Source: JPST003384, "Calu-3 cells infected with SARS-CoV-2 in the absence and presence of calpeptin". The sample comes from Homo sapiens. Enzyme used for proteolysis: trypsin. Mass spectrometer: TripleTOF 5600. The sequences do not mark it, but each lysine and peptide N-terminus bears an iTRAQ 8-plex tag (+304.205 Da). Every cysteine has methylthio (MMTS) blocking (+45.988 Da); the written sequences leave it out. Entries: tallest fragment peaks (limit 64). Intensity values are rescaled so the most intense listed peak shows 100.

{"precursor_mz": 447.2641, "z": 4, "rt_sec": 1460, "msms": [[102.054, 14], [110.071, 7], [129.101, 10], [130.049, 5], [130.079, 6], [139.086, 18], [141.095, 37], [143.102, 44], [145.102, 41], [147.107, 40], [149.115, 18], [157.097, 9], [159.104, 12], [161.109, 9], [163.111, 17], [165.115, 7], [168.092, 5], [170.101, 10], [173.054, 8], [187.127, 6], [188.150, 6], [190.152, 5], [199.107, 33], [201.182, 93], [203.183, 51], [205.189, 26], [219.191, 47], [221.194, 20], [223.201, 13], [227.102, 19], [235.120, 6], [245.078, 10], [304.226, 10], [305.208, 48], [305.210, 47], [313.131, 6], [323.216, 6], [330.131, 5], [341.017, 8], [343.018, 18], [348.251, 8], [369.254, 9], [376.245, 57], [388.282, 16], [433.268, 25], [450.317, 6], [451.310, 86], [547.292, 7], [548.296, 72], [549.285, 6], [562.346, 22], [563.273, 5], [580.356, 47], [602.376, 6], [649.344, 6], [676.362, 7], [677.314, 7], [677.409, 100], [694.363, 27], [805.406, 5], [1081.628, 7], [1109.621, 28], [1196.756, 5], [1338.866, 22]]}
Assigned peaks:
mz,ion
451.31,y1 +K
580.36,y2 +E
677.41,y3 +P
376.25,b1 +A
433.27,b2 +G
548.30,b3 +D
1109.62,b5 +EK
562.35,y2-H2O
348.25,a1
102.05,imm(E)
305.21,whole tag
Top hit: AGDEKPEK, almost certain
Elemental formula: C57[13C]21H132N19[15N]3O24
Monoisotopic mass: 1785.0400 Da
Error: -7.1 ppm
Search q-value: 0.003
Protein: PEST proteolytic signal-containing nuclear protein (PCNP, Q8WW12)
Protein's organism: Homo sapiens
Measured neutral mass: 1785.027 Da
Order not shown by the fragments: E4-K5